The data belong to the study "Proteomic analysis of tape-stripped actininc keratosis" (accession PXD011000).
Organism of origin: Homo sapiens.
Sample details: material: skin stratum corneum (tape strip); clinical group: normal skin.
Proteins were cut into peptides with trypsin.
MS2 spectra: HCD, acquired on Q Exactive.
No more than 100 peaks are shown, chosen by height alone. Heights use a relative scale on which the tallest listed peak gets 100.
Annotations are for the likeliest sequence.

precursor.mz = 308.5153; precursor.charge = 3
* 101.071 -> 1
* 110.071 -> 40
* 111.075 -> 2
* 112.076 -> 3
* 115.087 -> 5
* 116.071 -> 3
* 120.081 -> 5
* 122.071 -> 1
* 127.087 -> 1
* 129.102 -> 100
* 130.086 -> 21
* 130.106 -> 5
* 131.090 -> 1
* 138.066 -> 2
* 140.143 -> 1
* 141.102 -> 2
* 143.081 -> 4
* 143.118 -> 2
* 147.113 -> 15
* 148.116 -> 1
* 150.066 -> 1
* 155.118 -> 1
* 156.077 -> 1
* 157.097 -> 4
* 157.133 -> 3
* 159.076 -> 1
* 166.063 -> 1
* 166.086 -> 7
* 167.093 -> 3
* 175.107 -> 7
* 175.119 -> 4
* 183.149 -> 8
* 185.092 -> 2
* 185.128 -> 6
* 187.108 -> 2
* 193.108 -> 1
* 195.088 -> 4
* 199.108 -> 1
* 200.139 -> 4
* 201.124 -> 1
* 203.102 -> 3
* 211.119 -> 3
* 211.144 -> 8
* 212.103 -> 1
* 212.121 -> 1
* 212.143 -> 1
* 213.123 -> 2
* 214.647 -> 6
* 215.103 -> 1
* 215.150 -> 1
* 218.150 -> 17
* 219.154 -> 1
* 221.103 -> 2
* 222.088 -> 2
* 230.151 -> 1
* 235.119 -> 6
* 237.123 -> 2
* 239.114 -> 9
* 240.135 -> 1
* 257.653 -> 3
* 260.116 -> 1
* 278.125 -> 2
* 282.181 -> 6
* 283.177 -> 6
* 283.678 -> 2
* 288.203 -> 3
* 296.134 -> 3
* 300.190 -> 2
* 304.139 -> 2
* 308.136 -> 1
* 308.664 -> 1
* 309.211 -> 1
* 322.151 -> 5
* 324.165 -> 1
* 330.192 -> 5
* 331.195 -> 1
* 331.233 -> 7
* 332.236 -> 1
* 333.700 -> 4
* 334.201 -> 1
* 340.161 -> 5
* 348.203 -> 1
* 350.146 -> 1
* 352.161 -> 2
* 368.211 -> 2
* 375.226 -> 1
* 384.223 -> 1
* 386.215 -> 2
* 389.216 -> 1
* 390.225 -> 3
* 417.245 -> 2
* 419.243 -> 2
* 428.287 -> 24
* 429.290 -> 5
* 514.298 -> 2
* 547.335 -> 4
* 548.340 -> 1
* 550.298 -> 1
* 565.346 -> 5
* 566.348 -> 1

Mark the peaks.
110.071 (H immonium), 111.075 (H immonium iso1), 129.102 (a1), 130.086 (y1-NH3), 130.106 (a1 iso1), 131.090 (y1-NH3 iso1), 147.113 (y1), 148.116 (y1 iso1), 157.097 (b1), 157.133 (internal-LA-CO), 175.107 (internal-TT-CO), 183.149 (internal-PL-CO), 185.092 (internal-TT-H2O), 185.128 (internal-LA), 200.139 (y2-H2O), 201.124 (y2-NH3), 203.102 (internal-TT), 211.119 (internal-TH-CO), 211.144 (internal-PL), 214.647 (y4(2+)), 215.150 (y4(2+) iso1), 218.150 (y2), 219.154 (y2 iso1), 221.103 (internal-TH-H2O), 230.151 (a2), 235.119 (internal-HP), 239.114 (internal-TH), 240.135 (b2-H2O), 282.181 (internal-PLA), 283.177 (y5(2+)), 283.678 (y5(2+) iso1), 322.151 (internal-TTH-H2O), 331.233 (y3), 332.236 (y3 iso1), 333.700 (y6(2+)), 334.201 (y6(2+) iso1), 340.161 (internal-TTH), 348.203 (internal-HPL), 384.223 (y7(2+)), 389.216 (b7(2+)), 419.243 (internal-HPLA), 428.287 (y4), 429.290 (y4 iso1), 565.346 (y5), 566.348 (y5 iso1)

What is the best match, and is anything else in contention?
1. (cam)-VTTHPLAK - 90%

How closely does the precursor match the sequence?
Compared with the calculated m/z (308.5151), the error amounts to +0.5 ppm.